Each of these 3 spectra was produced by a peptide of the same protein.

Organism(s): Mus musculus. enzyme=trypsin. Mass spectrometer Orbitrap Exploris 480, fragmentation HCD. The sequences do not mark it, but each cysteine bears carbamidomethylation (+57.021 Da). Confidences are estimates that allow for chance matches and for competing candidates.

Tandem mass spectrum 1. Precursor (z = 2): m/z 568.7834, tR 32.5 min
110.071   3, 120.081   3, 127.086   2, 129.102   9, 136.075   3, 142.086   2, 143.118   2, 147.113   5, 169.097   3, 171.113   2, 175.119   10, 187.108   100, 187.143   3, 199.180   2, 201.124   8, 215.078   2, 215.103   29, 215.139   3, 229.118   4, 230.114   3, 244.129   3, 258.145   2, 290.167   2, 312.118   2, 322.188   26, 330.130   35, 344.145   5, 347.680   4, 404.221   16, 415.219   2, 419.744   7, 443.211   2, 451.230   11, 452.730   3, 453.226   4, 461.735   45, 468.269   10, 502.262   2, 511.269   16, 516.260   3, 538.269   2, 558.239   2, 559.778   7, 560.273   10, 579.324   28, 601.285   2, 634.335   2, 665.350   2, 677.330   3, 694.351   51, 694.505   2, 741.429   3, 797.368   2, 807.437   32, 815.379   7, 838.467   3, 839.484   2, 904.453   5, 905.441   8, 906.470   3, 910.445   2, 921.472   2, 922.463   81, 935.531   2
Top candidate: DVDLDKEFR
Match probability: 99%
Next best: n/a
Ions assigned: 120.081: immonium F, 175.119: y1+, 187.108: a2+, 201.124: internal DL-CO, 215.103: b2+, 229.118: internal DL, 244.129: internal DK, 258.145: internal KE, 290.167: y4++, 312.118: b3-H2O+, 322.188: y2+, 330.130: b3+, 344.145: internal DLD, 347.680: y5++, 404.221: y6++, 415.219: a4+, 443.211: b4+, 451.230: y3+, 452.730: y7-H2O++, 453.226: y7-NH3++, 461.735: y7++, 502.262: y8-H2O++, 511.269: y8++, 558.239: b5+, 559.778: prec-H2O++, 560.273: prec-NH3++, 579.324: y4+, 677.330: y5-NH3+, 694.351: y5+, 797.368: b7-H2O+, 807.437: y6+, 815.379: b7+, 904.453: y7-H2O+, 905.441: y7-NH3+, 922.463: y7+

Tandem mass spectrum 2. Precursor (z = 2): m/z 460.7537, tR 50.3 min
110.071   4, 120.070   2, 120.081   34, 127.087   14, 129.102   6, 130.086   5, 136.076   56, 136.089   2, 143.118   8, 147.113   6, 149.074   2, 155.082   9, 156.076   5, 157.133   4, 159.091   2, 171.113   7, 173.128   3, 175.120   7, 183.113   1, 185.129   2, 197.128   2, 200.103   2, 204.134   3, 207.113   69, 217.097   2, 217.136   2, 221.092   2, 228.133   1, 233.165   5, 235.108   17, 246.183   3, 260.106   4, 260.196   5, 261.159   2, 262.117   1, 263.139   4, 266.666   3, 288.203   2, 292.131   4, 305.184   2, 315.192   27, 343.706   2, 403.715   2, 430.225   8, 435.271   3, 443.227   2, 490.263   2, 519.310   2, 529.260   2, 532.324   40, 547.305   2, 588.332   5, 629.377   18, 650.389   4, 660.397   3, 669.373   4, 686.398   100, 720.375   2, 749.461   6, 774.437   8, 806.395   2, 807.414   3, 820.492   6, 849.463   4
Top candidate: AYGPPFLR
Match probability: 99%
Next best: n/a
Ions assigned: 120.081: immonium F, 127.087: internal GP-CO, 136.076: immonium Y, 155.082: internal GP, 175.120: y1+, 207.113: a2+, 217.097: b2-H2O+, 221.092: internal YG, 233.165: internal FL-CO, 235.108: b2+, 261.159: internal FL, 266.666: y4++, 288.203: y2+, 292.131: b3+, 315.192: y5++, 343.706: y6++, 435.271: y3+, 532.324: y4+, 629.377: y5+, 669.373: y6-NH3+, 686.398: y6+, 849.463: y7+

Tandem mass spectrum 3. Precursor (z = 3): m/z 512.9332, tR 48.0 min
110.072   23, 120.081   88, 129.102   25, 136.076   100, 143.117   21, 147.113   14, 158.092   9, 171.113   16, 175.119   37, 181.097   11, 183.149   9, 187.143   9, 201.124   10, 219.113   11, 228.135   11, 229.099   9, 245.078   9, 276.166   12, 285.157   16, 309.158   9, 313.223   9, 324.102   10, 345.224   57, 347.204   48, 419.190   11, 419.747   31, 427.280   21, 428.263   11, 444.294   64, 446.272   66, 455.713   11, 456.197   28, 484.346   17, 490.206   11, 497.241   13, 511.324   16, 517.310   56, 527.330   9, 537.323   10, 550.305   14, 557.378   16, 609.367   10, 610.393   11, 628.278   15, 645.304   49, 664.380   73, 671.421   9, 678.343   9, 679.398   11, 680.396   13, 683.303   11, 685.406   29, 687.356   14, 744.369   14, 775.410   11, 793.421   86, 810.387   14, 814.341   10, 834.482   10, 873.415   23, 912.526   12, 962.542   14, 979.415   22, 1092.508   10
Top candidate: GKDVNMVEFAVATR
Match probability: 98%
Next best: n/a
Ions assigned: 120.081: immonium F, 143.117: internal AV-CO, 158.092: y1-NH3+, 171.113: internal AV, 175.119: y1+, 219.113: internal FA, 276.166: y2+, 347.204: y3+, 428.263: y4-H2O+, 446.272: y4+, 517.310: y5+, 628.278: b6-NH3+, 645.304: b6+, 664.380: y6+, 744.369: b7+, 775.410: y7-H2O+, 793.421: y7+, 873.415: b8+

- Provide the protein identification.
  Matrix remodeling-associated protein 8 (Mxra8, Q9DBV4).

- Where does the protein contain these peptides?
  AYGPPFLR (232-239), GKDVNMVEFAVATR (382-395), DVDLDKEFR (429-437).

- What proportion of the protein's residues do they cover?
  Residues covered: 31; residues in the protein: 442; coverage: 7%.